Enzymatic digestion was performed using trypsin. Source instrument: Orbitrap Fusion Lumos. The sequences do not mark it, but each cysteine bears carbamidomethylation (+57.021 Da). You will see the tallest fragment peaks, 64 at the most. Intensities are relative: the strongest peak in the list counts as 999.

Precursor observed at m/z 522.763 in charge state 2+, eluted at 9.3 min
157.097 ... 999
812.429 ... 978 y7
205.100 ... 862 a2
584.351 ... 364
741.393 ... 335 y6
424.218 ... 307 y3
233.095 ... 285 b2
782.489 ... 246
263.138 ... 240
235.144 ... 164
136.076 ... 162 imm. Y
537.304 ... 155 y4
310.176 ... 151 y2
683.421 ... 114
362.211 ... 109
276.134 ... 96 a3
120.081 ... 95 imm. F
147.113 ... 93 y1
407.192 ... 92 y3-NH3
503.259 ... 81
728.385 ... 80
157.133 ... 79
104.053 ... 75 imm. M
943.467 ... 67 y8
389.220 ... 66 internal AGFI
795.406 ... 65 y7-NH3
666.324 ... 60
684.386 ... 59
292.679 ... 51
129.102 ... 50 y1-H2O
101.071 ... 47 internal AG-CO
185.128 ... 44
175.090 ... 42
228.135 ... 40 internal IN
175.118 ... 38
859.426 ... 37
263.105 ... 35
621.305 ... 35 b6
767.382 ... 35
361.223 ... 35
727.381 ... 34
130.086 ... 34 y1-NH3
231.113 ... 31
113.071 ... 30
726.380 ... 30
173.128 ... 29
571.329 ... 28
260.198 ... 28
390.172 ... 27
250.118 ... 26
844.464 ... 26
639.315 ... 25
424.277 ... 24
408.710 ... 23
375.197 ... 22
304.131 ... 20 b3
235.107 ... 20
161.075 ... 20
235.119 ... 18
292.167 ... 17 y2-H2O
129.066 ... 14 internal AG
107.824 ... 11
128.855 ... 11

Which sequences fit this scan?
TMAGFINYK
Confidence: confident, 99%

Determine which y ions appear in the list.
y1, y2, y3, y4, y6, y7 and y8.